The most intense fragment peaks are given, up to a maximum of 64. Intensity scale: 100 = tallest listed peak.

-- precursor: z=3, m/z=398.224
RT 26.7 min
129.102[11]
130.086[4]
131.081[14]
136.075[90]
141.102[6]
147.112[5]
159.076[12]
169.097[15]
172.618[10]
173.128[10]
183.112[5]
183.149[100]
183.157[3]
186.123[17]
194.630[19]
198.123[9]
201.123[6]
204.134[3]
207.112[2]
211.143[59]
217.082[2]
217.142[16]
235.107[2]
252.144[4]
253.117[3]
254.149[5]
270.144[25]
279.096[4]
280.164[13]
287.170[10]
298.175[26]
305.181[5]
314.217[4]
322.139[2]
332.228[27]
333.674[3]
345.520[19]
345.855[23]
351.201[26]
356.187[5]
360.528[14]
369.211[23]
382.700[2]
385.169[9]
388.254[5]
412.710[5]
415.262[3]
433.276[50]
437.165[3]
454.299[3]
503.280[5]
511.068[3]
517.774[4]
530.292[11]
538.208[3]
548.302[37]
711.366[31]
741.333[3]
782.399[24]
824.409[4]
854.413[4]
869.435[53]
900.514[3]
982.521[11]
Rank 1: LPLSAYDTK[+57.0215]K - more likely than not
Ion assignments: 147.112 y1; 332.228 y2; 433.276 y3; 217.142 y3^2+; 548.302 y4; 711.366 y5; 356.187 y5^2+; 782.399 y6; 869.435 y7; 982.521 y8; 360.528 y9^3+; 211.143 b2; 129.102 y1-18; 130.086 y1-17; 314.217 y2-18; 415.262 y3-18; 530.292 y4-18; 382.700 y6-18^2+; 183.149 a2; 131.081 int SA-28; 159.076 int SA; 173.128 int LS-28; 183.112 int LS-18; 201.123 int LS; 207.112 int AY-28; 217.082 int DT; 235.107 int AY; 279.096 int YD; 280.164 int PLS-18; 287.170 int TK[+57.0215]; 298.175 int PLS; 322.139 int SAY; 369.211 int PLSA; 437.165 int SAYD; 136.075 immonium Y

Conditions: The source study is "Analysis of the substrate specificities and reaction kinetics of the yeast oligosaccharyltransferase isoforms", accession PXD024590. Species: Saccharomyces cerevisiae. The study compares the two isoforms of the yeast oligosaccharyltransferase complex, containing either Ost3p or Ost6p, purified from engineered strains that express only one isoform. Mass spectrometry of the purified complexes measured glycosylation site occupancy (after EndoH treatment) and site-specific glycan profiles on the complex glycoproteins Stt3p, Wbp1p and Ost1p. Kinetic assays with synthetic peptides and lipid-linked oligosaccharides were done separately by UPLC. enzyme=trypsin. Which instrument and fragmentation? Q Exactive and HCD.